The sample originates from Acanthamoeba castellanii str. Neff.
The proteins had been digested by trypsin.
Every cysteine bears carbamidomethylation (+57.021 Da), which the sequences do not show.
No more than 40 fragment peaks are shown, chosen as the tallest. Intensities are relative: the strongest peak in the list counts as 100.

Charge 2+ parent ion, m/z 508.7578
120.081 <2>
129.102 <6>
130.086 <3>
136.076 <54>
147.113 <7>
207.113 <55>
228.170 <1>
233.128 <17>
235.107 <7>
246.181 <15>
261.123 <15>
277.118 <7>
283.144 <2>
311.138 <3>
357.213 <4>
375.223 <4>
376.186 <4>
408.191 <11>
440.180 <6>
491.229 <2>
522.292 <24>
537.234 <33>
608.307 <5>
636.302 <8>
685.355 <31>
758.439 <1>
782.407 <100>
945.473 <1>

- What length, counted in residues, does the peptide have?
  8 amino acid residues.

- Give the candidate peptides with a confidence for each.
  AYPYFEVK
Match probability: 99%

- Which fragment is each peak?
  - 147.113: y1
- 246.181: y2
- 375.223: y3
- 522.292: y4
- 685.355: y5
- 782.407: y6
- 945.473: y7
- 235.107: b2
- 129.102: y1-18
- 130.086: y1-17
- 228.170: y2-18
- 357.213: y3-18
- 207.113: a2
- 233.128: internal YP-28
- 261.123: internal YP
- 277.118: internal FE
- 283.144: internal YF-28
- 311.138: internal YF
- 376.186: internal FEV
- 408.191: internal PYF
- 440.180: internal YFE
- 537.234: internal PYFE
- 636.302: internal PYFEV
- 120.081: F immonium
- 136.076: Y immonium

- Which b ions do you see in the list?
  b2.

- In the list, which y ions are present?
  y1, y2, y3, y4, y5, y6 and y7.

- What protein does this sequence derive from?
  Twinarginine translocation pathway protein, putative (ACA1_068450, L8HFQ2), residues 247 to 254.